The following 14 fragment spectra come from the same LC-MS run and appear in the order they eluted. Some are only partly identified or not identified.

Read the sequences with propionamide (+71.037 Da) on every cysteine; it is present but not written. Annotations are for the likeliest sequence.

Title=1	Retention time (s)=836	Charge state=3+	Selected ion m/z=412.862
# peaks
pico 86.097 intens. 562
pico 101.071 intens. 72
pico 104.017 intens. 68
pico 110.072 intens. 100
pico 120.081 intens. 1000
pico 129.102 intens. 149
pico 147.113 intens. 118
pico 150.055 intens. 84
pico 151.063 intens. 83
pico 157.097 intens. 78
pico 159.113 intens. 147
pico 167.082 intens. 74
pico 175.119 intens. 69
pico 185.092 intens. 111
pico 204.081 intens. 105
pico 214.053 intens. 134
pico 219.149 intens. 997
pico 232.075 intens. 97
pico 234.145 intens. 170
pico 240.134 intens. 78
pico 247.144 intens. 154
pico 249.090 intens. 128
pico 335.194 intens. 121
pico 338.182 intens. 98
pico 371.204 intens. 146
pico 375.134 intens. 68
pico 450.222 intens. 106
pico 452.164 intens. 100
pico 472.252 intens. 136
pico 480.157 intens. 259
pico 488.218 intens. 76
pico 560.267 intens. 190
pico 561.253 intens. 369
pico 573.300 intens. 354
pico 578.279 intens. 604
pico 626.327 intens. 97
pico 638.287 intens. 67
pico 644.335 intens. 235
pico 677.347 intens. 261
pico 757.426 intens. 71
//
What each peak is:
147.113  y(1)
234.145  y(2)
371.204  y(3)
472.252  y(4)
573.300  y(5)
644.335  y(6)
757.426  y(7)
249.090  b(2)
480.157  b(4)
129.102  y(1)-H2O
626.327  y(6)-H2O
185.092  b(2)-CH4SO
452.164  a(4)
86.097  immonium L/I
110.072  immonium H
Candidate peptides:
- TM[Oxidation]GCLATTHSK (confident, 99%)
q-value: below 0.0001
Protein: 4-aminobutyrate aminotransferase, mitochondrial (ABAT, Q9BGI0)
Another precursor seems to contribute: FVQDTSK (2+, m/z 412.71): b(2) 247.144, y(3) 335.194, y(4) 450.222, y(5) 578.279, y(6) 677.347

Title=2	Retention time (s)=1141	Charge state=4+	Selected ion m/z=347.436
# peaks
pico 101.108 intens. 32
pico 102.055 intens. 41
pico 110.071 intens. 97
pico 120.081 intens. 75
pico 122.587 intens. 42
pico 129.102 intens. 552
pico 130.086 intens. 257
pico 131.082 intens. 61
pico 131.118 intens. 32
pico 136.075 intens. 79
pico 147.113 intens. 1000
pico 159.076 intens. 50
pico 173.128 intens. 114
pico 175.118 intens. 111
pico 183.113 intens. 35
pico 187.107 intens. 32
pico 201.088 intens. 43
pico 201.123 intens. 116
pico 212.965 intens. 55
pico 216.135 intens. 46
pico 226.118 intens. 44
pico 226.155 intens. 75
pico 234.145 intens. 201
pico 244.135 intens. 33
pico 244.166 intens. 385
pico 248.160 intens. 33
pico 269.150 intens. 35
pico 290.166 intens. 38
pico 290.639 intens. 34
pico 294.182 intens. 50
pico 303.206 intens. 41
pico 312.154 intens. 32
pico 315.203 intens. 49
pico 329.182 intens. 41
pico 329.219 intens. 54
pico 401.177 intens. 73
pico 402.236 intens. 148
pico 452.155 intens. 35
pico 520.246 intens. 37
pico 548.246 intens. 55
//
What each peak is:
147.113  y(1)
244.166  y(2)
122.587  y(2)^2
315.203  y(3)
402.236  y(4)
129.102  y(1)-H2O
130.086  y(1)-NH3
226.155  y(2)-H2O
226.118  b(2)-H2O
101.108  a(1)
216.135  a(2)
131.082  int SA-CO
159.076  int SA
187.107  int VS
102.055  immonium E
Candidate peptides:
- KDENKVDGVSAPK (fairly confident, 90%)
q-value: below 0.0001
Protein: Eukaryotic translation initiation factor 4B (EIF4B, F1MYS7)

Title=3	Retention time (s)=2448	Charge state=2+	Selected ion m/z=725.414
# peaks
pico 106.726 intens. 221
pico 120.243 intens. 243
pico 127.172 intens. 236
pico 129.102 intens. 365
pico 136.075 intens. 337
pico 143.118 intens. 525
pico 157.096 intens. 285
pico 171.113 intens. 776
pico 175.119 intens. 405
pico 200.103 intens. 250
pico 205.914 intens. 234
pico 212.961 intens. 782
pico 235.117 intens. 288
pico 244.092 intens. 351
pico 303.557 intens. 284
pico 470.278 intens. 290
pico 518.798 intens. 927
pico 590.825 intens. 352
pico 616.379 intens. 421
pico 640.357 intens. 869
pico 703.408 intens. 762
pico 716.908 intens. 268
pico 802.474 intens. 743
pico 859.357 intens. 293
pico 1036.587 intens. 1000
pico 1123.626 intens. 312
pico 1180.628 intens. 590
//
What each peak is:
175.119  y(1)
616.379  y(6)
703.408  y(7)
802.474  y(8)
470.278  y(9)^2
1036.587  y(10)
518.798  y(10)^2
1123.626  y(11)
1180.628  y(12)
590.825  y(12)^2
640.357  y(13)^2
171.113  b(2)
143.118  a(2)
129.102  int VG-CO
157.096  int VG
235.117  int PH
Candidate peptides:
- AVVGSPHVSTAAVVR (confident, 99%)
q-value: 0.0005
Protein: Probable D-lactate dehydrogenase, mitochondrial (LDHD, A0AAA9SMC1)

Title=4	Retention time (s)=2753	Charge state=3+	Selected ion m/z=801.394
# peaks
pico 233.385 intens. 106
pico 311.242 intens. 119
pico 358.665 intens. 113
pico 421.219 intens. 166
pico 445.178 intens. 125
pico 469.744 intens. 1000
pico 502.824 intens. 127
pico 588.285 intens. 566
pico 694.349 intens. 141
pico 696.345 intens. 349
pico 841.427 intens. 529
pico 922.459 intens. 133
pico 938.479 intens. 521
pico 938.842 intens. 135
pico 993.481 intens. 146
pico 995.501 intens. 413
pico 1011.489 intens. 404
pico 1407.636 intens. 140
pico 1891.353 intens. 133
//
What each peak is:
588.285  y(8)
841.427  y(11)
421.219  y(11)^2
938.479  y(12)
469.744  y(12)^2
995.501  y(13)
696.345  y(19)^2
1011.489  b(12)
993.481  b(12)-H2O
Candidate peptides:
- GALGPGPATM[Oxidation]AAPGGGGAGPPGVGGGGAGGR (tentative, 60%)

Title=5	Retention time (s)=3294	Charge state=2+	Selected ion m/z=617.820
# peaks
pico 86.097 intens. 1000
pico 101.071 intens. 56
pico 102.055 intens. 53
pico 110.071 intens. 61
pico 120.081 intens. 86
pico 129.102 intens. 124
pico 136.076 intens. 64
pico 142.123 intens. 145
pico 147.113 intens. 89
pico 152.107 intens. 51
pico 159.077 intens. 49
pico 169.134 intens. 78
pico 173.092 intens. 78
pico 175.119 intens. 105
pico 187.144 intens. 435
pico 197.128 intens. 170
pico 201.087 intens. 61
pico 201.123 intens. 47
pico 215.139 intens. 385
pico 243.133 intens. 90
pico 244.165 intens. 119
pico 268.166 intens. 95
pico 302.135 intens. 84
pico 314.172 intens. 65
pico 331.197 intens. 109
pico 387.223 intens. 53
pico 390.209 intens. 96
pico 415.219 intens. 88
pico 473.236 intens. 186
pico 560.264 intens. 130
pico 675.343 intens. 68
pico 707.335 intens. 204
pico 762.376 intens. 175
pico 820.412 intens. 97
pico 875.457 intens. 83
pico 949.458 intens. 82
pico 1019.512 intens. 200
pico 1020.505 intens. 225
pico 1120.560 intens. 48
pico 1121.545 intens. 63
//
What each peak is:
147.113  y(1)
473.236  y(4)
560.264  y(5)
707.335  y(6)
820.412  y(7)
949.458  y(8)
1020.505  y(9)
1121.545  y(10)
215.139  b(2)
415.219  b(4)
129.102  y(1)-H2O
197.128  b(2)-H2O
268.166  b(3)-H2O
187.144  a(2)
387.223  a(4)
173.092  int TA
201.087  int AE
243.133  int EI
302.135  int TAE
314.172  int AEI
86.097  immonium L/I
102.055  immonium E
120.081  immonium F
Candidate peptides:
- ITAEIFSPNDK (confident, 99%)
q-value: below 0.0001
Protein: Oxysterol-binding protein (OSBPL9, Q0P5N3)
Another precursor seems to contribute: LTGSLSGWTSPK (2+, m/z 617.33): y(2) 244.165, y(3) 331.197, y(6) 675.343, y(7) 762.376, y(8) 875.457, y(10) 1019.512, y(11) 1120.560

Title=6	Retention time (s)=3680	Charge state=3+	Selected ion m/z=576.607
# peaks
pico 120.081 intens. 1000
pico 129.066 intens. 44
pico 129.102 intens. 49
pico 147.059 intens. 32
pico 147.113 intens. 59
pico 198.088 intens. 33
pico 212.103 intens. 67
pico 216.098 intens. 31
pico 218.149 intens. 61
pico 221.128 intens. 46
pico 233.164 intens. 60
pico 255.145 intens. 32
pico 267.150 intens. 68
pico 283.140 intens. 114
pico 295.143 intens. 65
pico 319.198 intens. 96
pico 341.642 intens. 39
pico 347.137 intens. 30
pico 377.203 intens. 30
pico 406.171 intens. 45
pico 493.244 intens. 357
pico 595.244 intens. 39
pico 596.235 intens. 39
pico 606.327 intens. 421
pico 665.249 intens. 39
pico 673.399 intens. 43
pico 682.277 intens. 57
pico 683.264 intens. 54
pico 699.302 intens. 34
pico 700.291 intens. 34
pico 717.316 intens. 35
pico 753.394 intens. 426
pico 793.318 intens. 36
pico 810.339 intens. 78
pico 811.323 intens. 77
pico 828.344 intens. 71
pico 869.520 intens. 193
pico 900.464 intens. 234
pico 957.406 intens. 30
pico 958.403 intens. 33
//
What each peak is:
682.277  b(5)
341.642  b(5)^2
811.323  b(6)
406.171  b(6)^2
699.302  b(11)^2
900.464  y(7)-NH3
665.249  b(5)-NH3
793.318  b(6)-H2O
Candidate peptides:
- KNM[Oxidation]YEEEINETRR (fairly confident, 85%)
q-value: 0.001
Protein: Lamin-B1 (LMNB1, A0AAA9TNY2)

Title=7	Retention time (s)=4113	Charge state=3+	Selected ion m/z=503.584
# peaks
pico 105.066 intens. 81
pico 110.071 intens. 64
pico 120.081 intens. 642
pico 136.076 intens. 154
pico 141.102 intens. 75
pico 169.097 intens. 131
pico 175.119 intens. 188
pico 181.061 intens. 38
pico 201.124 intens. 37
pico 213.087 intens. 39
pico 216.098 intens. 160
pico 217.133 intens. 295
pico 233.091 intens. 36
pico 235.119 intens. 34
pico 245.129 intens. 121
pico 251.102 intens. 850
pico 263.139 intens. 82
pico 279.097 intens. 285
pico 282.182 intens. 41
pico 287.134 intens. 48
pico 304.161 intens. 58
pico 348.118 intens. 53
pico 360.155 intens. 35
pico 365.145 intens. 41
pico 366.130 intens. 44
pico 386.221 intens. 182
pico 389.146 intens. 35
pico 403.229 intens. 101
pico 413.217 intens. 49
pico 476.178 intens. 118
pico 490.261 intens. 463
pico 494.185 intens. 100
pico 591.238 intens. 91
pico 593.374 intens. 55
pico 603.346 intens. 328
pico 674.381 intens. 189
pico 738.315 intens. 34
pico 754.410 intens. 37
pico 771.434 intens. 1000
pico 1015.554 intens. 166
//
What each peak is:
175.119  y(1)
304.161  y(2)
403.229  y(3)
490.261  y(4)
603.346  y(5)
674.381  y(6)
771.434  y(7)
386.221  y(7)^2
1015.554  y(9)
279.097  b(2)
366.130  b(3)
494.185  b(4)
591.238  b(5)
287.134  y(2)-NH3
754.410  y(7)-NH3
348.118  b(3)-H2O
476.178  b(4)-H2O
251.102  a(2)
141.102  int PA-CO
169.097  int PA
201.124  int IS
216.098  int SQ
217.133  int PF-CO
245.129  int PF
282.182  int PAI
413.217  int PFPA
120.081  immonium F
136.076  immonium Y
Candidate peptides:
- DYSQPFPAISVER (confident, 99%)
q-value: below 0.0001
Protein: Low-density lipoprotein receptor-related protein 2 (LRP2, F1N6H1)

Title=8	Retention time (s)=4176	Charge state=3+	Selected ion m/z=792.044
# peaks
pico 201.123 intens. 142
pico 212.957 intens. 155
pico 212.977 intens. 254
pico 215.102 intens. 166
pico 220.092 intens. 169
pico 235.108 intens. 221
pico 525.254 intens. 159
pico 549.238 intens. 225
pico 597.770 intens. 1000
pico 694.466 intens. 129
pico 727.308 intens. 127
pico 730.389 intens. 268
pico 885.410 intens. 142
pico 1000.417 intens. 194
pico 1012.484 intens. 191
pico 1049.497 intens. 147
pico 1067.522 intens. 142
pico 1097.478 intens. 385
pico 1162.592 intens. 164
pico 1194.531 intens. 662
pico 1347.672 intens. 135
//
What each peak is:
885.410  y(6)
1000.417  y(7)
1097.478  y(8)
549.238  y(8)^2
1194.531  y(9)
597.770  y(9)^2
1067.522  b(10)
1049.497  b(10)-H2O
525.254  b(10)-H2O^2
1162.592  b(11)-H2O
201.123  a(2)
Candidate peptides:
- LDGNHITQTSLPPDMYECLR (fairly confident, 90%)
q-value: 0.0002
Protein: Lumican (LUM, Q05443)

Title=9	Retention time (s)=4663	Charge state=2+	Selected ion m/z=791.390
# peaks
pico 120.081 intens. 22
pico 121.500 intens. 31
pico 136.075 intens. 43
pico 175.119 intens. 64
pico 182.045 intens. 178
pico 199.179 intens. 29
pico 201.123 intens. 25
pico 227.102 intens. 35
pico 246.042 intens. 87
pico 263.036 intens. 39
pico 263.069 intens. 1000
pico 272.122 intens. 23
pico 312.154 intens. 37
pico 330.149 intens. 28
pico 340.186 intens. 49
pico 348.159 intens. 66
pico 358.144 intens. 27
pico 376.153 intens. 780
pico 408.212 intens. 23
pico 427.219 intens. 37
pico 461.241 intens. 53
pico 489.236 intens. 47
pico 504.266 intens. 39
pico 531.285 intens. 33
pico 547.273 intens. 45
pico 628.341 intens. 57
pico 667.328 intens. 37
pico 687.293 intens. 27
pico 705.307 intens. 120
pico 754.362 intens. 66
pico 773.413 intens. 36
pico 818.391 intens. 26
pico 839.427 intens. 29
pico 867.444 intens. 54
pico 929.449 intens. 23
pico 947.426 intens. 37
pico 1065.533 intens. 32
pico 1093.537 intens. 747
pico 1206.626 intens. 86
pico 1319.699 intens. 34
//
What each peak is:
504.266  y(4)
667.328  y(5)
754.362  y(6)
867.444  y(7)
1093.537  y(9)
547.273  y(9)^2
1206.626  y(10)
1319.699  y(11)
263.069  b(2)
376.153  b(3)
489.236  b(4)
312.154  b(3)-CH4SO
358.144  b(3)-H2O
348.159  a(3)
461.241  a(4)
201.123  int LS
227.102  int PE
340.186  int IPE
427.219  int PELS
705.307  int PELSYD
136.075  immonium Y
Candidate peptides:
- DM[Oxidation]IIPELSYDLEK (confident, 99%)
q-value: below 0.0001
Protein: Acyl-CoA thioesterase 4 (DNAL1, F1MS49)

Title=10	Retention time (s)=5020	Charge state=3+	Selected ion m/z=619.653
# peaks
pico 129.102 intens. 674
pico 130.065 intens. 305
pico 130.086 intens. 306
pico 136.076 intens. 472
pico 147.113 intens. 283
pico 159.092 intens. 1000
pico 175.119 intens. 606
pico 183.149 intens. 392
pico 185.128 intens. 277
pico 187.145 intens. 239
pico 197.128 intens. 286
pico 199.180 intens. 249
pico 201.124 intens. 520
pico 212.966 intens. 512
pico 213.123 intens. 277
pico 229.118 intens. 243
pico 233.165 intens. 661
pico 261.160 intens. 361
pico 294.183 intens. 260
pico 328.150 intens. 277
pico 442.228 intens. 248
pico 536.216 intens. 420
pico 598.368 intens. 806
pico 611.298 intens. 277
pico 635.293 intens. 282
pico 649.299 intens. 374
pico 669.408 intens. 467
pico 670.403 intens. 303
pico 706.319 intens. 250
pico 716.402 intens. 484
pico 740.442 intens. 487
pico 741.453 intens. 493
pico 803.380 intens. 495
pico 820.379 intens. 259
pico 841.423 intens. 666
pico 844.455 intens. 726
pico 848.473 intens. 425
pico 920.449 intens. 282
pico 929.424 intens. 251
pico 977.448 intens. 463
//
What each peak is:
175.119  y(1)
716.402  y(6)
844.455  y(7)
201.124  b(2)
635.293  b(6)
803.380  b(8)
Candidate peptides:
- LSGVM[Oxidation]MPAPIQDLEALR (tentative, 50%)
- LSGVMM[Oxidation]PAPIQDLEALR (tentative, 40%)
Protein: Ataxin-10 (ATXN10, Q2TBW0)
Another precursor seems to contribute: HNVM[Oxidation]ISTEWAAPNVLR (3+, m/z 618.65): y(5) 598.368, b(5) 611.298, y(6) 669.408, y(7) 740.442

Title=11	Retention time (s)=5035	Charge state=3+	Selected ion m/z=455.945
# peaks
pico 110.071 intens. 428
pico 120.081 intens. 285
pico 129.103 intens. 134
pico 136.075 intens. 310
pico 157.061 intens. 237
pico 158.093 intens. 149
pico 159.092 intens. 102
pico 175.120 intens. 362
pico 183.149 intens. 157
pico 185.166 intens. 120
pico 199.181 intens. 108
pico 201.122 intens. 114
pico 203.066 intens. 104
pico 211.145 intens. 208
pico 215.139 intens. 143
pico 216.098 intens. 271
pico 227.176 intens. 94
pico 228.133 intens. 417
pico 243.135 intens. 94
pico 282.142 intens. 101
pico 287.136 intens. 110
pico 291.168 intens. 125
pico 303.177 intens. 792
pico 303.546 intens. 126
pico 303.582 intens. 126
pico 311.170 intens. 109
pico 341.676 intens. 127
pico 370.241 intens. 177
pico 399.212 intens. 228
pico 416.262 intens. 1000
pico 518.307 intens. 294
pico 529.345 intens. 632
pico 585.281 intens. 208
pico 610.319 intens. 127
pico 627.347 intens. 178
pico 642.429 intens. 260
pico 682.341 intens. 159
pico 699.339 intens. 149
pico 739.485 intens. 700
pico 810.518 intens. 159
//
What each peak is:
175.120  y(1)
303.177  y(3)
416.262  y(4)
529.345  y(5)
642.429  y(6)
739.485  y(7)
370.241  y(7)^2
810.518  y(8)
228.133  b(3)
627.347  b(7)
158.093  y(1)-NH3
610.319  b(7)-NH3
183.149  int PL-CO
199.181  int LL-CO
211.145  int PL
215.139  int LT
216.098  int TN
227.176  int LL
287.136  int TNA
Candidate peptides:
- GGLLTNAPLLLGAR (confident, 99%)
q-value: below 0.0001
Protein: Small ribosomal subunit protein uS2m (MRPS2, P82923)

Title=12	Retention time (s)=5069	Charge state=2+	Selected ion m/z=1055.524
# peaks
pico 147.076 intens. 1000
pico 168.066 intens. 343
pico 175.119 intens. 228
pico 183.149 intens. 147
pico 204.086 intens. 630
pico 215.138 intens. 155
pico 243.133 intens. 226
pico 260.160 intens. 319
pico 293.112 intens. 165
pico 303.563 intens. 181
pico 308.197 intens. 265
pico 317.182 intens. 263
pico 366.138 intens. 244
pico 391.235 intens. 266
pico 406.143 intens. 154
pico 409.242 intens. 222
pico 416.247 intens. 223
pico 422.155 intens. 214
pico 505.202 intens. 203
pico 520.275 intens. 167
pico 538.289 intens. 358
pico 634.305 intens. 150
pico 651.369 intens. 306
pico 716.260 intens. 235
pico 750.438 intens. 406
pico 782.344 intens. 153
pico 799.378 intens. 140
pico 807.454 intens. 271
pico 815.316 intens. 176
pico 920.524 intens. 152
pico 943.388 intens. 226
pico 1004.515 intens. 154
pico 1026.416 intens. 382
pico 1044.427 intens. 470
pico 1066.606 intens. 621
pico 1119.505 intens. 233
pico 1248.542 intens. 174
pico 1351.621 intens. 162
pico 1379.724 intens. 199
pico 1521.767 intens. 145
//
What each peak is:
147.076  y(1)
260.160  y(2)
317.182  y(3)
416.247  y(4)
1066.606  y(10)
293.112  b(2)
422.155  b(3)
716.260  b(5)
815.316  b(6)
943.388  b(7)
1044.427  b(8)
1351.621  b(11)
243.133  y(2)-NH3
1026.416  b(8)-H2O
215.138  int IT
308.197  int PPI
409.242  int TPPI
538.289  int PPITE
651.369  int PPITEL
Candidate peptides:
- YEEFM[Oxidation]VQTPPITELVGLQ (confident, 99%)
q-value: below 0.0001
Protein: Fatty acid desaturase 6 (FADS6, A2VE15)

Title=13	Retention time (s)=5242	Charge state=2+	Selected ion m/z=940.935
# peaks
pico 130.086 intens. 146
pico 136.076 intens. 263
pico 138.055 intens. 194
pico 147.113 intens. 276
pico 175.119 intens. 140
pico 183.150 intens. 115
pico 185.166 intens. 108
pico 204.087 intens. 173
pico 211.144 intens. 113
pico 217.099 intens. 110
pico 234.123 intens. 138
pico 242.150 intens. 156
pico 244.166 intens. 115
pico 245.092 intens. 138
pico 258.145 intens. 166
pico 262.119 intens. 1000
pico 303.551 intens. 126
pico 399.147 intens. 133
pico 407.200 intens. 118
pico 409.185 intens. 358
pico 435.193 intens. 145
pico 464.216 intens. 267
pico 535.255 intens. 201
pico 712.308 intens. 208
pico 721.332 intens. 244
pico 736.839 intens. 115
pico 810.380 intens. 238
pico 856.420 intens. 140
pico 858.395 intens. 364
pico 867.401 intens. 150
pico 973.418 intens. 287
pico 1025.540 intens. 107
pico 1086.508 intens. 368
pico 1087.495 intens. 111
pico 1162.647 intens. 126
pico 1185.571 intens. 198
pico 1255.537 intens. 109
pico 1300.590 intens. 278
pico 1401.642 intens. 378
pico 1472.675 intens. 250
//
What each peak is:
147.113  y(1)
407.200  y(3)
464.216  y(4)
535.255  y(5)
721.332  y(6)
858.395  y(7)
973.418  y(8)
1086.508  y(9)
1185.571  y(10)
1300.590  y(11)
1401.642  y(12)
1472.675  y(13)
736.839  y(13)^2
810.380  y(14)^2
867.401  y(15)^2
262.119  b(2)
409.185  b(3)
130.086  y(1)-NH3
258.145  y(2)-H2O
245.092  b(2)-NH3
234.123  a(2)
Candidate peptides:
- FNFATDVIDHWAGMEK (confident, 99%)
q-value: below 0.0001

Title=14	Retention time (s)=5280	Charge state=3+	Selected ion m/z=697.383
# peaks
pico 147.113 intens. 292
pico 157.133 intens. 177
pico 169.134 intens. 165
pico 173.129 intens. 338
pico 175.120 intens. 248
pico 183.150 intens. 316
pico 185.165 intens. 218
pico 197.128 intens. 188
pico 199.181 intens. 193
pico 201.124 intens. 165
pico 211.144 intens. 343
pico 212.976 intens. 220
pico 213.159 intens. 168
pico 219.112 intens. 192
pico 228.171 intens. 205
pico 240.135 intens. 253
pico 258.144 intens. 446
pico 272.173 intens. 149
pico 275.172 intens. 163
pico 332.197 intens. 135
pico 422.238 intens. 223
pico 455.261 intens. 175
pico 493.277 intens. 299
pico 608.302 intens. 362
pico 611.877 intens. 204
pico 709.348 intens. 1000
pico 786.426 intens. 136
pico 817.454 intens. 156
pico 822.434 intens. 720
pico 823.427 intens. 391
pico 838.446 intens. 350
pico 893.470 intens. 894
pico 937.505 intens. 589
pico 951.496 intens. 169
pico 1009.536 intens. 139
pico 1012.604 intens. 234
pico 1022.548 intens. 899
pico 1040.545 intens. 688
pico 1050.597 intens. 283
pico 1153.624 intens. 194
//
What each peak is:
147.113  y(1)
275.172  y(2)
422.238  y(3)
493.277  y(4)
608.302  y(5)
709.348  y(6)
822.434  y(7)
893.470  y(8)
1040.545  y(9)
1153.624  y(10)
228.171  b(2)
838.446  b(9)
937.505  b(10)
1050.597  b(11)
258.144  y(2)-NH3
211.144  b(2)-NH3
185.165  int VL-CO
213.159  int VL
219.112  int FA
332.197  int LFA
Candidate peptides:
- VKPSSPQGGVLFAITDAFQK (confident, 99%)
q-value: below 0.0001
Protein: Collagen type XV alpha 1 chain (COL15A1, F1MUC5)

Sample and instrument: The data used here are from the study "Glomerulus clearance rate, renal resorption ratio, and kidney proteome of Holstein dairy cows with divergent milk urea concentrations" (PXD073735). The biological source of the sample is Bos taurus. Sample details: strain: German Holstein; material: kidney cortex and medulla; medium: total mixed ration, 15% crude protein. Digestion: trypsin. Analysis was carried out on Q Exactive HF.